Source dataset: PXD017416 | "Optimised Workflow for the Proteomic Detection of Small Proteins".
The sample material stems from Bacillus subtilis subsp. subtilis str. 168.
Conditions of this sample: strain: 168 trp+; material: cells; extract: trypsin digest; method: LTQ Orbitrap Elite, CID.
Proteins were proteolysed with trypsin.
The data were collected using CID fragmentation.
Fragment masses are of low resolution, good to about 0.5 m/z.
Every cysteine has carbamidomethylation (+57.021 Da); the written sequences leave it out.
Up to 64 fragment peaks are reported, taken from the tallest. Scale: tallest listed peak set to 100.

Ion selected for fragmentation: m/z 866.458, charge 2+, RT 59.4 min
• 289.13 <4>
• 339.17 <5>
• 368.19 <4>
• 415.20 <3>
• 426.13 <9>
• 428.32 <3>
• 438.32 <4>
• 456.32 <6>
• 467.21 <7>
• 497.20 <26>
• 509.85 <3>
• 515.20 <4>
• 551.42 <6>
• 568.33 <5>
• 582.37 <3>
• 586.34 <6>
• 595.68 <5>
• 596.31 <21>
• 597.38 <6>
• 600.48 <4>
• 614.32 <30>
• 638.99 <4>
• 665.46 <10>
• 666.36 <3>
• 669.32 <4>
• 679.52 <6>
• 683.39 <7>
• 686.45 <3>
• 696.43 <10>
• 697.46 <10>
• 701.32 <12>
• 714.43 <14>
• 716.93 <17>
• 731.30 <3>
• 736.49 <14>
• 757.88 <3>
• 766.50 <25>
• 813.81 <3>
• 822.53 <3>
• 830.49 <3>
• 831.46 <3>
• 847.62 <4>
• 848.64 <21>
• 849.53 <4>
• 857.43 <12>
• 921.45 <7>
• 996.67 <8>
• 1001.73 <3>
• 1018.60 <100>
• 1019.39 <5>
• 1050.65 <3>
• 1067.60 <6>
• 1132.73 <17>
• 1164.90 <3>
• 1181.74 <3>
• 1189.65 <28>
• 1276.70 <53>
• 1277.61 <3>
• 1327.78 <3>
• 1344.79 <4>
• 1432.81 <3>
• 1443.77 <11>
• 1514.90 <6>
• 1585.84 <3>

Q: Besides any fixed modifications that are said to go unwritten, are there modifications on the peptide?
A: Negative.

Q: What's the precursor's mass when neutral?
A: 1730.901 Da, from (m/z − 1.00728) × 2.

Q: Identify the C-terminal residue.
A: It is lysine (K).

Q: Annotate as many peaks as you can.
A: 289.13 [y3], 551.42 [y5], 665.46 [y6], 736.49 [y7], 921.45 [y9], 1018.60 [y10], 509.85 [y10(2+)], 1132.73 [y11], 1189.65 [y12], 1276.70 [y13], 638.99 [y13(2+)], 1432.81 [y15], 716.93 [y15(2+)], 766.50 [y16(2+)], 456.32 [b5], 600.48 [b7], 714.43 [b8], 996.67 [b11], 1067.60 [b12], 1181.74 [b13], 1344.79 [b14], 1443.77 [b15], 1585.84 [b17], 339.17 [b4-H2O], 438.32 [b5-H2O], 582.37 [b7-H2O], 696.43 [b8-H2O], 697.46 [b8-NH3], 1050.65 [b12-NH3], 1327.78 [b14-NH3], 428.32 [a5], 686.45 [a8], 857.43 [precursor-H2O(2+)], 666.36 [y6 13C], 1277.61 [y13 13C]

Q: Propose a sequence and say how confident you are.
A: SIVGVSGNPGQANYVAAK
Conf.: confident, 99%
Alternative assignments: n/a

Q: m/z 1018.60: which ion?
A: m/z 1018.60 is identified as y10, representing the last 10 residues (PGQANYVAAK), charge 1+.

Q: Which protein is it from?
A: 3-oxoacyl-[acyl-carrier-protein] reductase FabG (fabG, P51831), residues 141 to 158.

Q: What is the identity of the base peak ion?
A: m/z 1018.60 is y10: the last 10 residues (PGQANYVAAK), charge 1+.

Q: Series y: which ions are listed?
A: y3, y5, y6, y7, y9, y10, y11, y12, y13, y15 and y16.